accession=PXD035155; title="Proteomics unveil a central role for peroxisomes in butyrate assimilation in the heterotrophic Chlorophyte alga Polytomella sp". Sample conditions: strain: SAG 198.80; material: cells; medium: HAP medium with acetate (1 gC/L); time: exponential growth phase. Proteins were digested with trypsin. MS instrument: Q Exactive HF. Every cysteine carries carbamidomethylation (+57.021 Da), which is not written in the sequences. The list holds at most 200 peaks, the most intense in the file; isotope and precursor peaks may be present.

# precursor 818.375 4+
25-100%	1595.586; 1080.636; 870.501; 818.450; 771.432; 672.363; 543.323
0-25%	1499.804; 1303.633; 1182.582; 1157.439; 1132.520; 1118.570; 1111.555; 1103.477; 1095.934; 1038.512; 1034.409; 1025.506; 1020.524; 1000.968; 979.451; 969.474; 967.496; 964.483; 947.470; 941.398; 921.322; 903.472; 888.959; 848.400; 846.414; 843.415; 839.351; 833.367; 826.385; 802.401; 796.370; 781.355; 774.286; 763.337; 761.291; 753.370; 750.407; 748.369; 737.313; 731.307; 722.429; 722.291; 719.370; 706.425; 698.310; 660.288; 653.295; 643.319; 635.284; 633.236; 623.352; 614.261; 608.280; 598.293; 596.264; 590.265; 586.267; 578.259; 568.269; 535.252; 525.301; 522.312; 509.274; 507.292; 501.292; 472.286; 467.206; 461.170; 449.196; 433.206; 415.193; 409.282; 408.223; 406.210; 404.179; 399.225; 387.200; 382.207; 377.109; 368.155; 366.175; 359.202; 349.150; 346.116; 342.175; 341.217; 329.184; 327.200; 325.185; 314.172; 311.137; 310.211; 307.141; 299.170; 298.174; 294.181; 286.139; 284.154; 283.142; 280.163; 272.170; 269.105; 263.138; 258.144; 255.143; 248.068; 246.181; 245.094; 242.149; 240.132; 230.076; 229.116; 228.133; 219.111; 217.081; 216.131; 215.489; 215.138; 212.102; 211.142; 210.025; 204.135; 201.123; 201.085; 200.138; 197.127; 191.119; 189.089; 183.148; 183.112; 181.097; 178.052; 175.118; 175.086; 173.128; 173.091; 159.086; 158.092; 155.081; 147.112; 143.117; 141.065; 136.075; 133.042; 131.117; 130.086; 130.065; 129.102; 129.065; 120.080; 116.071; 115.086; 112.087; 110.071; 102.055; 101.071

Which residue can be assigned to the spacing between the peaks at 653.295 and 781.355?
With a residue mass of 128.059, glutamine (Q) matches the gap of 128.060.

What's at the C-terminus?
Arginine [R].

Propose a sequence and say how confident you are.
1) EGVFYGQCSEICGANHSFM(ox)PIVVEAISPR [confident]

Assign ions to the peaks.
mz,ion
101.071,immonium Q
102.055,a1
110.071,immonium H
112.087,immonium R-NH3
120.080,immonium F
129.065,GA internal
133.042,immonium C(cam)
136.075,immonium Y
158.092,y1-NH3
173.091,EA-CO internal
173.128,IS-CO internal
175.118,y1
183.112,IS-H2O internal
183.148,PI-CO internal
201.085,EA internal
201.123,IS internal
211.142,PI internal
217.081,SE internal
228.133,y4-NH3^2
229.116,VE internal
245.094,M(ox)P internal
248.068,CS internal
255.143,y2-NH3
258.144,a3
272.170,y2
280.163,ISP-H2O internal
283.142,FY-CO internal
286.139,b3
298.174,ISP internal
310.211,PIV internal
311.137,FY internal
314.172,EAI internal
342.175,y3-NH3
346.116,GQC internal
349.150,YGQ internal
359.202,y3
377.109,CSE internal
399.225,VVEA internal
409.282,PIVV internal
415.193,b4-H2O
433.206,b4
472.286,y4
543.323,y5
578.259,b5-H2O
596.264,b5
635.284,b6-H2O
653.295,b6
672.363,y6
748.369,y20^3
763.337,b7-H2O
771.432,y7
781.355,b7
870.501,y8
1080.636,y10
1095.934,b19^2
1157.439,b10

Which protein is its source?
cytochrome-c oxidase (PPAR00522_LOCUS13761, A0A7S0V2N7, Polytomella parva), residues 113 to 141.

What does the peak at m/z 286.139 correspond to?
What appears at m/z 286.139 is b3, namely the first 3 residues (EGV), charge 1+.